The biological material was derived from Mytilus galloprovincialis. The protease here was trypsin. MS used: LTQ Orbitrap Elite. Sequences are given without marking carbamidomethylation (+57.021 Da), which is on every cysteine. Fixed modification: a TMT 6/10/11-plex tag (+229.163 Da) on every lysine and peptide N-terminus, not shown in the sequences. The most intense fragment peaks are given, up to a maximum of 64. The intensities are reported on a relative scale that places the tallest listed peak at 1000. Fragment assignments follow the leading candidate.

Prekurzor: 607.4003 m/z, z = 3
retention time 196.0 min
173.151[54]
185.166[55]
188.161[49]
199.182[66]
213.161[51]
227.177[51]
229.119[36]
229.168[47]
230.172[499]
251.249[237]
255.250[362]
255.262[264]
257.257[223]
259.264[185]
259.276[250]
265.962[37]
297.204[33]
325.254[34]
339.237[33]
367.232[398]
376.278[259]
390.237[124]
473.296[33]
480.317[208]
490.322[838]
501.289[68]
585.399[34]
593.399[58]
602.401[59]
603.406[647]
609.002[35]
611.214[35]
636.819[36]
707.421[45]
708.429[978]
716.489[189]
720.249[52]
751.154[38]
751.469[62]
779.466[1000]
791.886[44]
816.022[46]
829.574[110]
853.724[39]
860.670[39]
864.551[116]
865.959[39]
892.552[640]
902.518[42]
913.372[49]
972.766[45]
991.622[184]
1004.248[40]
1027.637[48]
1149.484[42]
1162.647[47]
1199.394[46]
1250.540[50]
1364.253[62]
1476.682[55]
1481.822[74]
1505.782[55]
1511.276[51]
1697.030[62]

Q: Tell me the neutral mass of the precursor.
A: That works out to 1819.179 Da: (m/z − 1.00728) × 3.

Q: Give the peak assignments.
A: internal LV-28 (185.166), internal LL-28 (199.182), internal LV (213.161), internal LL (227.177), internal LD (229.119), cleaved tag (230.172), b3^2+ (297.204), a1 (339.237), b1 (367.232), y1 (376.278), b5^2+ (390.237), y2-17 (473.296), b2 (480.317), y2 (490.322), y3-18 (585.399), b3 (593.399), y3 (603.406), b4 (708.429), y4 (716.489), a5 (751.469), b5 (779.466), y5 (829.574), a6 (864.551), b6 (892.552), b7 (991.622)

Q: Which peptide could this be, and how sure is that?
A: HLLDALVLLINK (confidence 99%)

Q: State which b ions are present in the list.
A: b1, b2, b3, b4, b5, b6 and b7.

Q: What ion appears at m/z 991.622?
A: The m/z 991.622 peak is b7, meaning the first 7 residues (HLLDALV), charge 1+.